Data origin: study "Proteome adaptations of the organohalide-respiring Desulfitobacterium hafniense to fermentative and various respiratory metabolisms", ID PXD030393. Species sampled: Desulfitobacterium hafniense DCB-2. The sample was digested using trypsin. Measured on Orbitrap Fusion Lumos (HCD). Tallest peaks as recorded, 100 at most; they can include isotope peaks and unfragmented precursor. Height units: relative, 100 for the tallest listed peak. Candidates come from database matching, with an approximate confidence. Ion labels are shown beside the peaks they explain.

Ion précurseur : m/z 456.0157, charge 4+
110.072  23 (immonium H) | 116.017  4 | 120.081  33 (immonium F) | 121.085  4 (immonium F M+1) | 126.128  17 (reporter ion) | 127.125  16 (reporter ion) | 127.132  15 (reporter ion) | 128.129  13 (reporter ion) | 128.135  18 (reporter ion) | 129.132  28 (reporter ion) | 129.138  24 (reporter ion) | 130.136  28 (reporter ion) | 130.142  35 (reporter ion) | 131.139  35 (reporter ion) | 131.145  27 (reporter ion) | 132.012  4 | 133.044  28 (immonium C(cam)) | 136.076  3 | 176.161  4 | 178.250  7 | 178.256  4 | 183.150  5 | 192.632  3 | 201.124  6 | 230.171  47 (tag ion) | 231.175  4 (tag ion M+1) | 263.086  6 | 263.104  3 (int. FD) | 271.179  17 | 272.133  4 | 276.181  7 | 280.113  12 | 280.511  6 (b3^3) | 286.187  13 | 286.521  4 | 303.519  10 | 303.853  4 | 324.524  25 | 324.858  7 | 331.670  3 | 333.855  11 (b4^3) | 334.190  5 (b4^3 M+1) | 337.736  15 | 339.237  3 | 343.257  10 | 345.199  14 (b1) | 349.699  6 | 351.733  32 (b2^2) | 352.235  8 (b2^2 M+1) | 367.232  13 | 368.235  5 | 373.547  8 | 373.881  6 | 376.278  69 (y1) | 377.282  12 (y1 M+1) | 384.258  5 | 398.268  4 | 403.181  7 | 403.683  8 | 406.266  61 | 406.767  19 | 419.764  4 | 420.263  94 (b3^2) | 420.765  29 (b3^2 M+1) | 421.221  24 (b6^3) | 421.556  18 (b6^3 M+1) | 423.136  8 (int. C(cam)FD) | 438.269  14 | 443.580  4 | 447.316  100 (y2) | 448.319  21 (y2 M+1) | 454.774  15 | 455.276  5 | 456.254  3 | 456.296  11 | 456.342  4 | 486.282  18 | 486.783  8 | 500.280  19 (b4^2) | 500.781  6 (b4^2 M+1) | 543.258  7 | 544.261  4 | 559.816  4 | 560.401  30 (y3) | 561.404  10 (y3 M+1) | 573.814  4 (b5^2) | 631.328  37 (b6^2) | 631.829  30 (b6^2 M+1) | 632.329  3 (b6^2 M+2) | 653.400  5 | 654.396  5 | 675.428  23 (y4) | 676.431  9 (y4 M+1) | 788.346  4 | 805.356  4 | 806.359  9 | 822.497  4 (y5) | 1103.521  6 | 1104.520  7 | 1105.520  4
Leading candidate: (tmt)-DK(tmt)HC(cam)FDLAK(tmt) 99%
Modifications: a TMT 6/10/11-plex tag on the N-terminus, a TMT 6/10/11-plex tag on K2, carbamidomethylation on C4 and a TMT 6/10/11-plex tag on K9; Theoretical neutral mass: 1820.0223 Da; Matched intensity: 69%; Bonds covered: 8 of 8; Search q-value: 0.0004; Order not fixed by the main ion series: none